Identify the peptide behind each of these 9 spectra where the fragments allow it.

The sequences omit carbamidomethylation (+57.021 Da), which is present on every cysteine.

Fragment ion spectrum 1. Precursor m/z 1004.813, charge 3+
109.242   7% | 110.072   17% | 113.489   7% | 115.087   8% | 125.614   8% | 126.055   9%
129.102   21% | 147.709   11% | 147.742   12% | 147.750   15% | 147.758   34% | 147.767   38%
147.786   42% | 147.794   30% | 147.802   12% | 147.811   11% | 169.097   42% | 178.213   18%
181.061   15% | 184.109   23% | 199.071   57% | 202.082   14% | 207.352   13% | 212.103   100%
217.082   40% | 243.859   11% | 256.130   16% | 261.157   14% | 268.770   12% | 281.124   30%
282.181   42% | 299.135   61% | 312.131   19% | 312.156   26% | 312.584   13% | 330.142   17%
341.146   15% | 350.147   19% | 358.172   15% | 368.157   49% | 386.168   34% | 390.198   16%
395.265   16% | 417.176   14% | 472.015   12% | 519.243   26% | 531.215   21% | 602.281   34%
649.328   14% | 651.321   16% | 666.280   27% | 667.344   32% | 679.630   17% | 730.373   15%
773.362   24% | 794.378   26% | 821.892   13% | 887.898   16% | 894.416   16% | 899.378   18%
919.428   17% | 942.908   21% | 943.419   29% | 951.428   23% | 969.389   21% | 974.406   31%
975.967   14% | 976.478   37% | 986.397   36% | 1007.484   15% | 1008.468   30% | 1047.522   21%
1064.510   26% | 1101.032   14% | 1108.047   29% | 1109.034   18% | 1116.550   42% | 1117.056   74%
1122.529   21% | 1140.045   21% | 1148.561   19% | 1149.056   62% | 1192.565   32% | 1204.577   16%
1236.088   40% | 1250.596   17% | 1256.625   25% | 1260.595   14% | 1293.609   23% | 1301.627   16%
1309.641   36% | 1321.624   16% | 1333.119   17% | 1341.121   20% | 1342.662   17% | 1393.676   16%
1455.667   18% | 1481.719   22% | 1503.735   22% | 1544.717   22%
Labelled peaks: no ion series assigned
Candidates, best first: not identified

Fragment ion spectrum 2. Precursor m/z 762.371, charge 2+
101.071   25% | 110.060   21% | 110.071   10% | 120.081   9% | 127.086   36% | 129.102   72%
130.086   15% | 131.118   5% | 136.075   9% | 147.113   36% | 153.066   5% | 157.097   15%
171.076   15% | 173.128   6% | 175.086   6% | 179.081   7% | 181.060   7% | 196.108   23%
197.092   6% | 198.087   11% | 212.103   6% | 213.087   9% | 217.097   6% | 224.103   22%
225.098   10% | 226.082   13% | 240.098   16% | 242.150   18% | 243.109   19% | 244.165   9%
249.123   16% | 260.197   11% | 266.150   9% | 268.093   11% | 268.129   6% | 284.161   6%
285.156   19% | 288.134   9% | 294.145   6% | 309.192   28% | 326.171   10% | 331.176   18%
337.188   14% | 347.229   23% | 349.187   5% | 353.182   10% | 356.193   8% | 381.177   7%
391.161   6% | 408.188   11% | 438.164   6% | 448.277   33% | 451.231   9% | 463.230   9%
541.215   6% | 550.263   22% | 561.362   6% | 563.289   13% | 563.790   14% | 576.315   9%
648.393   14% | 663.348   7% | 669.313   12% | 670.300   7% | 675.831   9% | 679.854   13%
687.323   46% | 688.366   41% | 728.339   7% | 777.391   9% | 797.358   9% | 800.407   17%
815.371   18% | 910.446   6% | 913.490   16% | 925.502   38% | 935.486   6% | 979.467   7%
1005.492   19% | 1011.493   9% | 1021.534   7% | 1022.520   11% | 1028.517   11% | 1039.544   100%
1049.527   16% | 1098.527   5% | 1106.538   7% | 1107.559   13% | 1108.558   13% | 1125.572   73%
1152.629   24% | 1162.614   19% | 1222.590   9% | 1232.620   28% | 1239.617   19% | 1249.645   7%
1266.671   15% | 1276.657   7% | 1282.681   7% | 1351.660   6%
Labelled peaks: immonium Q = 101.071, immonium H = 110.071, y1-18 = 129.102, y1-17 = 130.086, y1 = 147.113, b2-18 = 266.150, b2 = 284.161, int(PDL) = 326.171, y2-18 = 331.176, y2 = 349.187, b3-17 = 381.177, y3 = 463.230, int(HSNW(ox)) = 541.215, y4 = 550.263, y9(2+) = 563.289, y9(2+) iso1 = 563.790, int(PDLIH) = 576.315, int(PDLIHS) = 663.348, y5-18 = 669.313, y5-17 = 670.300, y11-17(2+) = 675.831, y5 = 687.323, y6 = 800.407, y7 = 913.490, y8-17 = 1011.493, y8 = 1028.517, y9-18 = 1107.559, y9-18 iso1 = 1108.558, y9 = 1125.572, y10-17 = 1222.590, y10 = 1239.617
Candidates, best first:
1) (ac)-IQNPDLIHSNW(ox)K picked at isotope +1 (prob. 45%)
2) (ac)-IQN(deam)PDLIHSNW(ox)K (prob. 30%)
3) (ac)-IQ(deam)NPDLIHSNW(ox)K (prob. 15%)

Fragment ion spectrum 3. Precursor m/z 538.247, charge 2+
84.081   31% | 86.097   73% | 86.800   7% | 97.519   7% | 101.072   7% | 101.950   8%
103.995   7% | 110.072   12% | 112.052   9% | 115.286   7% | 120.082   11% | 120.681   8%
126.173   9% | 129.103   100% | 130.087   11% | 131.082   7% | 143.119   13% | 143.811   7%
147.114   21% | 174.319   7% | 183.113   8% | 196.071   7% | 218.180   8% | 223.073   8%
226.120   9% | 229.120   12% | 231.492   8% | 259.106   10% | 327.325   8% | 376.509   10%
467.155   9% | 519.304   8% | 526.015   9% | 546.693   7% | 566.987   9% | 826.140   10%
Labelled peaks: no ion series assigned
Candidates, best first: not identified

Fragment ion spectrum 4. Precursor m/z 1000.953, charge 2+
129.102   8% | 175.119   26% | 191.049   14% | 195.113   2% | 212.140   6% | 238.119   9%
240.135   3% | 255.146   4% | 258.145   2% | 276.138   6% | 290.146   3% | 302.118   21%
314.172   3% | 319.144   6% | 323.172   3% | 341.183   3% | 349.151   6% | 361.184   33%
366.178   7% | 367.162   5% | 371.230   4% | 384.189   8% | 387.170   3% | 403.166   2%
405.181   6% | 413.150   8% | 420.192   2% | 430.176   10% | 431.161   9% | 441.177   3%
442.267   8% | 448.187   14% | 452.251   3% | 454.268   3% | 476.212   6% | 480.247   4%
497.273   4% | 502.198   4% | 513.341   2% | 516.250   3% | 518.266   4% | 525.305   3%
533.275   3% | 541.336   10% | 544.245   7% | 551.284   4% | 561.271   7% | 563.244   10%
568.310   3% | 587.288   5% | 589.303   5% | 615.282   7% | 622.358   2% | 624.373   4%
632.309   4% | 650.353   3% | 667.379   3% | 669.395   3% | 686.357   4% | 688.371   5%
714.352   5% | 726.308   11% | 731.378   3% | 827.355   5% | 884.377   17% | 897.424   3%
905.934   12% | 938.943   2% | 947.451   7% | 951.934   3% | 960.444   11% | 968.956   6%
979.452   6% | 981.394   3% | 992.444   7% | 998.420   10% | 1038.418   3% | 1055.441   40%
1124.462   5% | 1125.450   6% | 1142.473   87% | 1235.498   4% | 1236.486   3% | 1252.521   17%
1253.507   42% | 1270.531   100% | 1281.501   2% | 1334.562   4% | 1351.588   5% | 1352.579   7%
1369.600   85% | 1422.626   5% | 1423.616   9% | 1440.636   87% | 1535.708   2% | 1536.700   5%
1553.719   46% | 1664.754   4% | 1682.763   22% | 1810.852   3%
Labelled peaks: y1 = 175.119, int(KE-18) = 240.135, int(KE) = 258.145, y2 = 290.146, int(ELA) = 314.172, y3 = 361.184, int(KEL) = 371.230, int(KELA) = 442.267, y4 = 476.212, y5 = 563.244, b11(2+) = 587.288, y6 = 726.308, y7 = 827.355, y8 = 884.377, y17-17(2+) = 897.424, y17(2+) = 905.934, y9-17 = 981.394, y9 = 998.420, y10-17 = 1038.418, y10 = 1055.441, y11-18 = 1124.462, y11-17 = 1125.450, y11 = 1142.473, y12-18 = 1252.521, y12-17 = 1253.507, y12 = 1270.531, y13-18 = 1351.588, y13-17 = 1352.579, y13 = 1369.600, y14-18 = 1422.626, y14-17 = 1423.616, y14 = 1440.636, y15-18 = 1535.708, y15-17 = 1536.700, y15 = 1553.719, y16-18 = 1664.754, y16 = 1682.763, y17 = 1810.852
Candidates, best first:
1) (ac)-M(ox)KELAVQSGNGTYSDADR picked at isotope +1 (prob. 99%)
Formula: C81H130N24O33S
Calculated mass: 1998.8953 Da
Explained intensity: 69%
Residues whose order the peaks leave open: none

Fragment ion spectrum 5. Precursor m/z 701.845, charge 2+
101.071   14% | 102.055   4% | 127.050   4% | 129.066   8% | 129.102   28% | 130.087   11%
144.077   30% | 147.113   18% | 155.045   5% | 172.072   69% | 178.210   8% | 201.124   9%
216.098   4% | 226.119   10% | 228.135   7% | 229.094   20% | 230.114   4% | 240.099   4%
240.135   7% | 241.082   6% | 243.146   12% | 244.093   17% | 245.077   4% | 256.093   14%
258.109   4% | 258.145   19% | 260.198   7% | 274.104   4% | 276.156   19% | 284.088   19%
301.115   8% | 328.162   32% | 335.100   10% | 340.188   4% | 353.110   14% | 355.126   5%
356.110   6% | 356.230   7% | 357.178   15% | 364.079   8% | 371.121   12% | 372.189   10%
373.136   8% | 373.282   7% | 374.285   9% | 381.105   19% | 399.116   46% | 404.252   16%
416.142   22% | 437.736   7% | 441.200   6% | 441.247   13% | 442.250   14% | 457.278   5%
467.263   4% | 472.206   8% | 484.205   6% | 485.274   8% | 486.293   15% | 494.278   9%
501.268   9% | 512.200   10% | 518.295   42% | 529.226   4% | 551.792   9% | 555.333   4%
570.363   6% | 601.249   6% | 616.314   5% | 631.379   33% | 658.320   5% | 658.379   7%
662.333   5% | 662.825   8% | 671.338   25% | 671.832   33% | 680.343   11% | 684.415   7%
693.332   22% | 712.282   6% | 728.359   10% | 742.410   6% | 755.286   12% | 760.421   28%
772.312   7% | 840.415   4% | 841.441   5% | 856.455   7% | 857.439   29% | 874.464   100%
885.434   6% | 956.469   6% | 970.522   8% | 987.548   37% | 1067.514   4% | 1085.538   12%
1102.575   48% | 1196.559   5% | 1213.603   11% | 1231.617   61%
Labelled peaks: immonium E = 102.055, y1-18 = 129.102, y1-17 = 130.087, y1 = 147.113, int(NE-28) = 216.098, int(IN) = 228.135, int(NK) = 243.146, int(NE) = 244.093, int(ED) = 245.077, y2-18 = 258.145, y2 = 276.156, int(INK) = 356.230, int(INE) = 357.178, int(NKE) = 372.189, y3 = 404.252, y7(2+) = 437.736, int(EDIN) = 472.206, y8-18(2+) = 485.274, y8(2+) = 494.278, y4-17 = 501.268, y4 = 518.295, y9(2+) = 551.792, y10(2+) = 616.314, y5 = 631.379, precursor-17(2+) = 693.332, y6-18 = 742.410, y6 = 760.421, y7-18 = 856.455, y7-17 = 857.439, y7 = 874.464, y8-17 = 970.522, y8 = 987.548, y9 = 1102.575, y10-18 = 1213.603, y10 = 1231.617
Candidates, best first:
1) (ac)-Q(deam)EDINEINKEK (prob. 90%)
Formula: C58H95N15O25
Calculated mass: 1401.6624 Da
Explained intensity: 48%
Residues whose order the peaks leave open: none

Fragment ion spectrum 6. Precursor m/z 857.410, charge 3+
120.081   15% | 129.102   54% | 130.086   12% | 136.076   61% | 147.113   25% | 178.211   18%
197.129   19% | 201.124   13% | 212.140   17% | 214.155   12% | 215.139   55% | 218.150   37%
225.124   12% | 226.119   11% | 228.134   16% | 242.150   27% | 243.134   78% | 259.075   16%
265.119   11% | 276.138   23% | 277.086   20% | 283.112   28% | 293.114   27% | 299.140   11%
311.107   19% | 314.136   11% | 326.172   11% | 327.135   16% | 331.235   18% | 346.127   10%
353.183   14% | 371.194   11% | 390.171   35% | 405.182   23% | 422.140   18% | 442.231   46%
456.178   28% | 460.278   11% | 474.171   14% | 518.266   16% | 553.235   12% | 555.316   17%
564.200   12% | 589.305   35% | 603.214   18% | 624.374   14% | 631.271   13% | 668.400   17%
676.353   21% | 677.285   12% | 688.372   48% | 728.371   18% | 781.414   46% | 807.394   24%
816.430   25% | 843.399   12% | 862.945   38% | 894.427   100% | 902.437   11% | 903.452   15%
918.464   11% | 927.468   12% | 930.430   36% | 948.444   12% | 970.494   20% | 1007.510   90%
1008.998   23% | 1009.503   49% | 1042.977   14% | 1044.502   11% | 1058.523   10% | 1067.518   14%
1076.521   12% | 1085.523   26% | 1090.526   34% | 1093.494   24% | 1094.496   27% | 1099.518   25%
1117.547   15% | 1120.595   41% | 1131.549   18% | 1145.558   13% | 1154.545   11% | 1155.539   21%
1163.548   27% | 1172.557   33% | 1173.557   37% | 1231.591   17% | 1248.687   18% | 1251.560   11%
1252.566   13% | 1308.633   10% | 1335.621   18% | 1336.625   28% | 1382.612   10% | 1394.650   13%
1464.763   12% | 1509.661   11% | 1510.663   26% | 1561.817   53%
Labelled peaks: y1-18 = 129.102, y1-17 = 130.086, immonium Y = 136.076, y1 = 147.113, y2-17 = 201.124, a2 = 215.139, y2 = 218.150, b2-18 = 225.124, b2 = 243.134, int(EM(ox)-18) = 259.075, int(YE-28) = 265.119, int(EM(ox)) = 277.086, int(M(ox)Y-28) = 283.112, int(YE) = 293.114, int(YY-28) = 299.140, int(M(ox)Y) = 311.107, int(PTD) = 314.136, b3-64 = 326.172, int(YY) = 327.135, y3 = 331.235, int(SEE) = 346.127, b3 = 390.171, int(PTDK) = 442.231, int(YYE) = 456.178, y4 = 460.278, int(M(ox)YY) = 474.171, b4 = 553.235, int(PTDKI) = 555.316, int(EM(ox)YY) = 603.214, int(PTDKII) = 668.400, y6 = 676.353, y14(2+) = 781.414, y7 = 807.394, y15(2+) = 862.945, y8 = 894.427, y16-18(2+) = 918.464, y16(2+) = 927.468, y9 = 1007.510, y17(2+) = 1008.998, y17(2+) iso1 = 1009.503, y18(2+) = 1090.526, y10 = 1120.595, y19-17(2+) = 1155.539, y11 = 1248.687, y13 = 1464.763, y14 = 1561.817
Candidates, best first:
1) IEM(ox)YYEYPTDKIISMSEEIAK picked at isotope +1 (prob. 99%)
Formula: C115H177N23O39S2
Calculated mass: 2568.2015 Da
Explained intensity: 57%
Residues whose order the peaks leave open: I1-E2, T9-D10, S16-E17

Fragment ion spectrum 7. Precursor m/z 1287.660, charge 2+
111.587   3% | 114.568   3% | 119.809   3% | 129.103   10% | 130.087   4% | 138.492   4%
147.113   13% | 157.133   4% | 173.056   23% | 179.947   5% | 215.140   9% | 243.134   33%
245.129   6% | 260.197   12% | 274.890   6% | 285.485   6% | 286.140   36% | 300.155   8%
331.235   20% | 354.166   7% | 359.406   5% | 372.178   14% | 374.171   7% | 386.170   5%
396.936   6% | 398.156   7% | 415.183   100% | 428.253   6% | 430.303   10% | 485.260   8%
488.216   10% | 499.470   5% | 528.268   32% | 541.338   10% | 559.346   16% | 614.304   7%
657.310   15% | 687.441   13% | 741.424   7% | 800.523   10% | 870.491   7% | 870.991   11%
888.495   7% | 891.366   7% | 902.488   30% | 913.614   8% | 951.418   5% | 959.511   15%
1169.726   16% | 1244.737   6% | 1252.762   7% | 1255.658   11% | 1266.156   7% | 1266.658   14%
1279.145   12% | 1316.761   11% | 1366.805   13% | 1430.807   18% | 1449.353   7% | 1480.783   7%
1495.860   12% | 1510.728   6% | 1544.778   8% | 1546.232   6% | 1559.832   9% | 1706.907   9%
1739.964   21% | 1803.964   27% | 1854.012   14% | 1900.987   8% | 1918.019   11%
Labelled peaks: y1-18 = 129.103, y1-17 = 130.087, y1 = 147.113, y2 = 260.197, int(EVA) = 300.155, y3 = 331.235, int(ELE-18) = 354.166, int(ELE) = 372.178, int(PFE) = 374.171, int(KEVA) = 428.253, y4 = 430.303, int(IELE) = 485.260, int(ENPF) = 488.216, y5-18 = 541.338, y5 = 559.346, y6 = 687.441, y7 = 800.523, y16-64(2+) = 870.491, y16-64(2+) iso1 = 870.991, y16(2+) = 902.488, y8 = 913.614, y17(2+) = 959.511, y11 = 1169.726, y12-64 = 1252.762, y12 = 1316.761, y13-64 = 1366.805, y13 = 1430.807, y14-64 = 1495.860, y15 = 1706.907, y16-64 = 1739.964, y16 = 1803.964, y17-64 = 1854.012, y17-17 = 1900.987, y17 = 1918.019
Candidates, best first:
1) (ac)-EIELENPFENM(ox)GAQLLKEVAIK picked at isotope +1 (prob. 98%)
Formula: C114H185N27O38S
Calculated mass: 2572.3095 Da
Explained intensity: 49%
Residues whose order the peaks leave open: E1-E5, F8-E9, G12-Q14

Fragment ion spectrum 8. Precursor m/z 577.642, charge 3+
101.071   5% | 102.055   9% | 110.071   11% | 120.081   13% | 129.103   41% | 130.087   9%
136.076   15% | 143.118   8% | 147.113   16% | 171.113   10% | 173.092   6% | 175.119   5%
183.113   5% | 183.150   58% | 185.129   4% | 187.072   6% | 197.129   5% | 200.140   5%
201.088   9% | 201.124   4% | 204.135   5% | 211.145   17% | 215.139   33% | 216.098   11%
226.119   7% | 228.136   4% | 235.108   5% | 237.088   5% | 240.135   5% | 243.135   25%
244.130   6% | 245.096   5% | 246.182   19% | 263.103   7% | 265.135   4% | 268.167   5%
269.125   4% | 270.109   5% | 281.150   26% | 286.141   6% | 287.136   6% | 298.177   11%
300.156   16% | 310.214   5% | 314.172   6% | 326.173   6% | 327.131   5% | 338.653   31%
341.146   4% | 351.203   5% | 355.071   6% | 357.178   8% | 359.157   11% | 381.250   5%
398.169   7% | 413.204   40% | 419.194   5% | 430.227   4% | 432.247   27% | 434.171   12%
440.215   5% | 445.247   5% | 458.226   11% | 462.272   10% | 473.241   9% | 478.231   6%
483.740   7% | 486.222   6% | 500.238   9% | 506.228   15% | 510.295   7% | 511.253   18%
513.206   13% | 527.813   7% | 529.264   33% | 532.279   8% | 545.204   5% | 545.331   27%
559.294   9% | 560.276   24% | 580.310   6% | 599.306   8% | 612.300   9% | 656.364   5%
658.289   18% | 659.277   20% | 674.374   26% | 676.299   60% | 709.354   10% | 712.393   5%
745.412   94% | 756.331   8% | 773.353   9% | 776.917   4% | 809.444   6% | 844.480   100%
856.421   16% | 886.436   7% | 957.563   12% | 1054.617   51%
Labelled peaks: immonium E = 102.055, y1-18 = 129.103, y1-17 = 130.087, int(VA-28) = 143.118, y1 = 147.113, int(VA) = 171.113, int(TA) = 173.092, int(PL-28) = 183.150, int(GE) = 187.072, int(AE) = 201.088, int(PL) = 211.145, a2 = 215.139, int(NT) = 216.098, b2 = 243.135, int(M(ox)P) = 245.096, y2 = 246.182, int(NTA-18) = 269.125, int(GEV) = 286.141, int(NTA) = 287.136, int(VAE) = 300.156, int(PLV) = 310.214, int(AEI) = 314.172, b3 = 357.178, int(PLVA) = 381.250, a4 = 430.227, y4 = 432.247, int(NTAM(ox)) = 434.171, b4-18 = 440.215, b4 = 458.226, int(PLVAE) = 510.295, b5-18 = 511.253, y10(2+) = 527.813, b5 = 529.264, y5 = 545.331, b6-64 = 612.300, y6-18 = 656.364, b6-18 = 658.289, b6-17 = 659.277, y6 = 674.374, b6 = 676.299, b7-64 = 709.354, y7 = 745.412, b7-17 = 756.331, b7 = 773.353, y8 = 844.480, b8 = 886.436, y9 = 957.563, y10 = 1054.617
Candidates, best first:
1) LENTAM(ox)PLVAEIGEVK picked at isotope +1 (prob. 99%)
Formula: C75H128N18O26S
Calculated mass: 1728.8968 Da
Explained intensity: 67%
Residues whose order the peaks leave open: L1-E2, G13-E14

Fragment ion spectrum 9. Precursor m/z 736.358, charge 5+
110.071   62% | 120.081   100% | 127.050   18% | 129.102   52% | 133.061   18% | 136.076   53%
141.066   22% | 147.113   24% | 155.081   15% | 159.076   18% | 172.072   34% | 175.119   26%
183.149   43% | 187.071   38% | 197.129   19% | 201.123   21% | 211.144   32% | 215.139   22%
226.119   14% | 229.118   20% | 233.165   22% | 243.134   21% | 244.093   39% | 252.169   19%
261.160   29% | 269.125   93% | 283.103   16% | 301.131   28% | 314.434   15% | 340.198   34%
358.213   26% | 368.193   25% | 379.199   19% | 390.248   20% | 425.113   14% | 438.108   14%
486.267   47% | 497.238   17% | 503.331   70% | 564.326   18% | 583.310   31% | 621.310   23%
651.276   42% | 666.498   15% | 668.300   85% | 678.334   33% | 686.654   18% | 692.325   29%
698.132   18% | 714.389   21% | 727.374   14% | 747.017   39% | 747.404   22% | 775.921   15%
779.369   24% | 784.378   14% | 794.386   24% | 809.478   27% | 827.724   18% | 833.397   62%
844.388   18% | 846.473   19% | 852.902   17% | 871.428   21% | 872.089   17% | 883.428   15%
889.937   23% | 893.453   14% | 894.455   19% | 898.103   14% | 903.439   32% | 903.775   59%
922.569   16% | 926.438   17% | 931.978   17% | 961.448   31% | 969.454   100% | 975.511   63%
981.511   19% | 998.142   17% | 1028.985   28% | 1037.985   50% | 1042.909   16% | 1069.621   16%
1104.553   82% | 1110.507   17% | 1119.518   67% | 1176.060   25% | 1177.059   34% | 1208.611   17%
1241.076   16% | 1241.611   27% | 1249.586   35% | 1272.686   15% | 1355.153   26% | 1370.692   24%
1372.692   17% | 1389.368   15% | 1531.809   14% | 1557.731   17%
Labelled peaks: no ion series assigned
Candidates, best first: no reliable match

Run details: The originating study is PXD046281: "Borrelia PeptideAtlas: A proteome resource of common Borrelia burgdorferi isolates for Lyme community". The sample analysed here came from Borreliella burgdorferi. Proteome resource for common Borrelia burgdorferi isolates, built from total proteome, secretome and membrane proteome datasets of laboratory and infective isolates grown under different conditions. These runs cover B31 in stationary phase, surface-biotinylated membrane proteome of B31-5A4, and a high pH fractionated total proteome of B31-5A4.